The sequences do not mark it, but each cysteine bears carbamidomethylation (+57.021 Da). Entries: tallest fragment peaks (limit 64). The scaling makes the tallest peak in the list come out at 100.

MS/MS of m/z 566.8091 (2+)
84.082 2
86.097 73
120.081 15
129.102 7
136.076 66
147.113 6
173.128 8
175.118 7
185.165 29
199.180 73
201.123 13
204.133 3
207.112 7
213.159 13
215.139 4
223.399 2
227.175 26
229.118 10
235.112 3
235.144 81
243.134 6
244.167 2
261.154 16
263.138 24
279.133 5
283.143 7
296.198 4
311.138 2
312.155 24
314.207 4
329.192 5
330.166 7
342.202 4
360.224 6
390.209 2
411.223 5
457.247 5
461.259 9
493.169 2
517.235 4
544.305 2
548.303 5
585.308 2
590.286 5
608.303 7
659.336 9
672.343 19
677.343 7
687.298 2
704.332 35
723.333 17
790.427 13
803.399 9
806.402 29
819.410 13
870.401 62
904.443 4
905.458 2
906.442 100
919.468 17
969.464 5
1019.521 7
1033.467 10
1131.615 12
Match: IISFSQQGPR
Reliability: 99%
PTMs: none; Molecular formula: C50H81N15O15; Monoisotopic mass: 1131.6037 Da; Explained intensity: 37%; Backbone bonds with an ion: 8 of 9; Neutral mass: 1131.604 Da; Stretches of unproven order: G8-P9
Annotation: [(906.442, "y_8"), (199.180, "a_2"), (86.097, "immonium L/I"), (227.175, "b_2"), (672.343, "y_6"), (120.081, "immonium F"), (819.410, "y_7"), (659.336, "b_6-NH3"), (175.118, "y_1"), (1019.521, "y_9"), (548.303, "b_5"), (329.192, "y_3"), (457.247, "y_4"), (314.207, "b_3"), (296.198, "b_3-H2O"), (585.308, "y_5")]

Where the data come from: Sample source (organism): Arabidopsis thaliana. Sample details: strain: Col-0; material: root; treatment: biotin 150 µM, 1 h; extract: streptavidin pull-down of biotinylated proteins. Proteins were proteolysed with trypsin. For these measurements the instrument was Q Exactive HF. Peaks come from MaxQuant's processed lists, in which most multiply charged fragments are given as 1+.